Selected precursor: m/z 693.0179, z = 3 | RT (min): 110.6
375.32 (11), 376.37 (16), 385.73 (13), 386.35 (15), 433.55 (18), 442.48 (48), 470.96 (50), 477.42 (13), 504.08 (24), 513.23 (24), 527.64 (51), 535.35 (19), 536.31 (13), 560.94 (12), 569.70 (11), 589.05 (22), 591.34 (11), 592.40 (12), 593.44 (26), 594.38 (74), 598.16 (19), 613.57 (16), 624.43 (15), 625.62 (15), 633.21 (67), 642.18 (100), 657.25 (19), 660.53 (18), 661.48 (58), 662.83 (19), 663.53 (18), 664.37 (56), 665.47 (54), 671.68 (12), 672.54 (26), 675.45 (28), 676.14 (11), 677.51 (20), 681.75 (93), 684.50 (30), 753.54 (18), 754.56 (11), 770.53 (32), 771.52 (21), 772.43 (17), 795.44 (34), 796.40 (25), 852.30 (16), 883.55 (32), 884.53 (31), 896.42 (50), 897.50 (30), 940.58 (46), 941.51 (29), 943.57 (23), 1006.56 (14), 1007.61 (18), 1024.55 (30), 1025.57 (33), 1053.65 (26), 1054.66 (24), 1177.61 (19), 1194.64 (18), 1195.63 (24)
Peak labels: 375.32 y_3 +SLR, 535.35 y_4 +C[+57.0215], 664.37 y_5 +E, 795.44 y_6 +M, 896.42 y_7 +T, 1024.55 y_8 +Q, 1194.64 y_10 +GI, 598.16 y_10++, 770.53 b_5, 883.55 b_6 +I, 940.58 b_7 +G, 1053.65 b_8 +I, 527.64 b_8++, 591.34 b_9++ +Q, 642.18 b_10++ +T, 852.30 b_13++ +MEC[+57.0215], 1177.61 y_10-NH3, 386.35 a_2, 771.52 b_5 isotope, 897.50 y_7 isotope, 941.51 b_7 isotope
Interpretation: [+229.1629]-PSQNNIGIQTMEC[+57.0215]SLR
Chance of being right: 99%
Modifications: a TMT 6/10/11-plex tag on the N-terminus and carbamidomethylation on C13; Elemental formula: C82[13C]4H146N25[15N]O29S2; Calculated monoisotopic mass: 2076.0295 Da; Explained intensity: 37%; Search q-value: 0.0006; From protein: TP53-binding protein 1 (TP53BP1, Q12888); Position in protein: 1147-1162

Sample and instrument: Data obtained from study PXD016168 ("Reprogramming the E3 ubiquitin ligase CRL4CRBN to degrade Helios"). Species: Homo sapiens. Conditions of this sample: run type: fraction series; strain: Jurkat; material: cells; health: T-cell acute lymphoblastic leukemia cell line; time: 4 hours; tmt channels: vehicle (DMSO) x3, ALV1 1 µM, ALV2 1 µM; fraction: 20. The proteins were cleaved with trypsin. Recorded with CID fragmentation (instrument: Orbitrap Fusion Lumos). Low-resolution MS/MS; allow 0.5 m/z on fragment masses.